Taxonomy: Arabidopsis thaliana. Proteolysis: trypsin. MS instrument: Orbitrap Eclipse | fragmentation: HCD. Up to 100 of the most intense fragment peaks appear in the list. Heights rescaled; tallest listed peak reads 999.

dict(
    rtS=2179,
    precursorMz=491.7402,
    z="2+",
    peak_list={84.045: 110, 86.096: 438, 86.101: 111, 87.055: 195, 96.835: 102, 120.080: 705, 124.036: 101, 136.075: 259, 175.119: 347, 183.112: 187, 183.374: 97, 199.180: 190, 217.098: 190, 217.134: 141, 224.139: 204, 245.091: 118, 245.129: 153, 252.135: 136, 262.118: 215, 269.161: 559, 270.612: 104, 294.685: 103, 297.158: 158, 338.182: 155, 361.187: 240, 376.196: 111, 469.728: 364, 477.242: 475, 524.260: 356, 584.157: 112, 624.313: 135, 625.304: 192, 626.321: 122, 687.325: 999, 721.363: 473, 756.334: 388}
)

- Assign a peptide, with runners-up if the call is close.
  - FNPFTGSGR	99%

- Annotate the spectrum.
  120.080 = Imm-F, 477.242 = y5, 721.363 = y7, 175.119 = y1, 361.187 = y7 2+, 262.118 = b2, 87.055 = Imm-N, 624.313 = y6, 245.091 = b2-NH3, 376.196 = y4